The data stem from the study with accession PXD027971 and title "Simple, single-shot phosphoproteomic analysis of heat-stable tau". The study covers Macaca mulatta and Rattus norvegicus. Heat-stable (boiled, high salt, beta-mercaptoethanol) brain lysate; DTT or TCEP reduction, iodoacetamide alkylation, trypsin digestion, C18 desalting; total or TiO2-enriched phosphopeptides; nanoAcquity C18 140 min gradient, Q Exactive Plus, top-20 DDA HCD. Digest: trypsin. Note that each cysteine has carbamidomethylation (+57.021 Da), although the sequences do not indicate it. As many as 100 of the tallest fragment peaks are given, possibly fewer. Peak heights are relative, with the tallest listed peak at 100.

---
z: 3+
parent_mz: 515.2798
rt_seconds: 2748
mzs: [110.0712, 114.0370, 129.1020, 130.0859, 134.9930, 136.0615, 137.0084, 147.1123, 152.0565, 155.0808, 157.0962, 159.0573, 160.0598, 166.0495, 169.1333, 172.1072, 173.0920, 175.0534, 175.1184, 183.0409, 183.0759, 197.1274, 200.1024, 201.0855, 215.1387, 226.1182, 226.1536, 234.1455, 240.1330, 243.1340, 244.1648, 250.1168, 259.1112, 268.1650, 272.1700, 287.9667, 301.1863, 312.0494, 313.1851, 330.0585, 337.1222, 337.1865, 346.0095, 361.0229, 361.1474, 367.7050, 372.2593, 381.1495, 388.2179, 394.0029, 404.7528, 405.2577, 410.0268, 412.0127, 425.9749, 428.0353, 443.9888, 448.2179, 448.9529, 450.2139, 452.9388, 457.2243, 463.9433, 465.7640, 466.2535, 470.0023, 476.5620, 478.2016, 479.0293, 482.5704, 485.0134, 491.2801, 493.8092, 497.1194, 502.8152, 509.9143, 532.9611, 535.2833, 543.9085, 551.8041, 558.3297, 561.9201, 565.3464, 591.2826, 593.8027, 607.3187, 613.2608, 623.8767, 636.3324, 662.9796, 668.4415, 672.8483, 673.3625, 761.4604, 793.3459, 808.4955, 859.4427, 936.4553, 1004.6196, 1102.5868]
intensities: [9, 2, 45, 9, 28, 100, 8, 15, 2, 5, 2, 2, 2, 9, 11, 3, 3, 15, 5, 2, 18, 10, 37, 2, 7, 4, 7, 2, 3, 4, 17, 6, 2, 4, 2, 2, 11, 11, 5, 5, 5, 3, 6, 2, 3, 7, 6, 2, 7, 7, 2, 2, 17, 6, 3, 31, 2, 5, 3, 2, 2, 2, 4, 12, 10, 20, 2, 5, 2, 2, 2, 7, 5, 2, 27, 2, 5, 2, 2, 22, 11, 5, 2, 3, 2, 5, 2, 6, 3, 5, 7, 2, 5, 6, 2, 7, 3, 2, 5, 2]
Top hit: AQLEPVAS[+79.9663]PAKKPK 0.99
Modified residues: phosphorylation on S8; Chemical formula: C66H115N18O22P; Monoisotopic mass: 1542.8171 Da; Bonds covered: 7 of 13; Precursor neutral mass: 1542.818 Da
Labelled peaks:
129.1020	y1-H2O
130.0859	y1-NH3
147.1123	y1
172.1072	a2
183.0759	b2-NH3
200.1024	b2
226.1536	y2-H2O
244.1648	y2
268.1650	int PVA
313.1851	b3
372.2593	y3
404.7528	y8-H3PO4^2
502.8152	y10-H3PO4^2
551.8041	y10^2
607.3187	y11-H2O^2
623.8767	y12-H3PO4^2
668.4415	y6
808.4955	y8-H3PO4
1004.6196	y10-H3PO4